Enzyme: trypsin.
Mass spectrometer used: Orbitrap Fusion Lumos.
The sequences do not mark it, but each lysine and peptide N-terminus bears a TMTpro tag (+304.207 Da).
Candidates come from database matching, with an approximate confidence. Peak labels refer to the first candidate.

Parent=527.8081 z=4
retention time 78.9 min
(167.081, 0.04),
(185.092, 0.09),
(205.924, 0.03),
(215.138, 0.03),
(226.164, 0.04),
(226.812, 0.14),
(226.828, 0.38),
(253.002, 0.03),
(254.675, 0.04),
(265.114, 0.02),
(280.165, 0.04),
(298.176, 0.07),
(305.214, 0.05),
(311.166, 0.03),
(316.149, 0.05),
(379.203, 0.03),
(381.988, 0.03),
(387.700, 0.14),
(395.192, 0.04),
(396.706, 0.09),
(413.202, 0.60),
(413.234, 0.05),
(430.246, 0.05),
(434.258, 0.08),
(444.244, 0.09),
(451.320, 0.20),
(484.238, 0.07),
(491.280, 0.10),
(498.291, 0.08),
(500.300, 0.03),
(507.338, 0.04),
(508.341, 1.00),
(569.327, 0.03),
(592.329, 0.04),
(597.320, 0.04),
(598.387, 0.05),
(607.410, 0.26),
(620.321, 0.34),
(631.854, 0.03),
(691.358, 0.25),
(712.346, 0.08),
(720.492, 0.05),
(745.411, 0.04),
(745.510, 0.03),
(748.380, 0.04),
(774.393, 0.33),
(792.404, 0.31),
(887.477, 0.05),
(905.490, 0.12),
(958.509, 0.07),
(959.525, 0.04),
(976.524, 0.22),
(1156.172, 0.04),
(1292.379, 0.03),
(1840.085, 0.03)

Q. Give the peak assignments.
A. 451.320 y(1), 226.164 y(1)²⁺, 508.341 y(2), 254.675 y(2)²⁺, 607.410 y(3), 720.492 y(4), 434.258 b(1), 491.280 b(2), 620.321 b(3), 691.358 b(4), 792.404 b(5), 905.490 b(6), 976.524 b(7), 774.393 b(5)-H2O, 887.477 b(6)-H2O, 958.509 b(7)-H2O, 592.329 a(3), 167.081 int(PS-H2O), 185.092 int(PS), 215.138 int(TL), 280.165 int(PSL-H2O), 298.176 int(PSL), 316.149 int(SLD), 413.202 int(PSLD), 305.214 tag ion

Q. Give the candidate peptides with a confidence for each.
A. EGEATLAPSLDLVGK, 99%

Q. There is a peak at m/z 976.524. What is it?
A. The signal at m/z 976.524 corresponds to b(7), namely the first 7 residues (EGEATLA), charge 1+.

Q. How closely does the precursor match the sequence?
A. Calculated m/z 527.8078 implies an error of +0.5 ppm.

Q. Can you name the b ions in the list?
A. b1, b2, b3, b4, b5, b6 and b7.

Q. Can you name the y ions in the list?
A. y1, y2, y3 and y4.